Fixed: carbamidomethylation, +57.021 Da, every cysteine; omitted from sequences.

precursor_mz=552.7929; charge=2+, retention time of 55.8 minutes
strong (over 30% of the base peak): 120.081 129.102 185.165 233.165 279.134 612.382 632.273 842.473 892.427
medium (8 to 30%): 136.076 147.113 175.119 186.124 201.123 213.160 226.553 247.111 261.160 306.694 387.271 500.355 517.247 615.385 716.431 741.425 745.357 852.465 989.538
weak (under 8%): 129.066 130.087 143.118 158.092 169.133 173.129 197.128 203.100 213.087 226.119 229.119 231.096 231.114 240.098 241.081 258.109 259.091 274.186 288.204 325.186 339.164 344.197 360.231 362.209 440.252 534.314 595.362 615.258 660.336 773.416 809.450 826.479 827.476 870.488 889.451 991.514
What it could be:
* LVFLDGNGNR, 99%
Modifications: none
Monoisotopic mass: 1103.5724 Da
Bonds covered: 5 of 9
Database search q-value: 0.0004
Annotated peaks:
y1: 175.12
y5: 517.25
y6: 632.27
y7: 745.36
y8: 892.43
b2: 213.16
b3: 360.23
y1-NH3: 158.09
a2: 185.17
immonium F: 120.08
Another precursor seems to contribute: EQVEEEAQTDLIVR, charge 3, m/z 553.61; its peaks: b2 258.11, y2 274.19, y3 387.27, y4 500.36, b5 615.26, y5 615.39, y6 716.43

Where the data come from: The sample derives from Fervidobacterium pennivorans DSM 9078. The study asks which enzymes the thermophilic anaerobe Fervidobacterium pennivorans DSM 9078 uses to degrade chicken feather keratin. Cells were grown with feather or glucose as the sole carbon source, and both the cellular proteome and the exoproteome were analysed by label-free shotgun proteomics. Proteins were extracted by bead-beating, briefly run into SDS-PAGE as a single band, alkylated and digested with trypsin. Peptides were analysed on an Orbitrap Exploris 480 in data-dependent mode and quantified by spectral counting. Digestion enzyme: trypsin. Spectrometer: Orbitrap Exploris 480.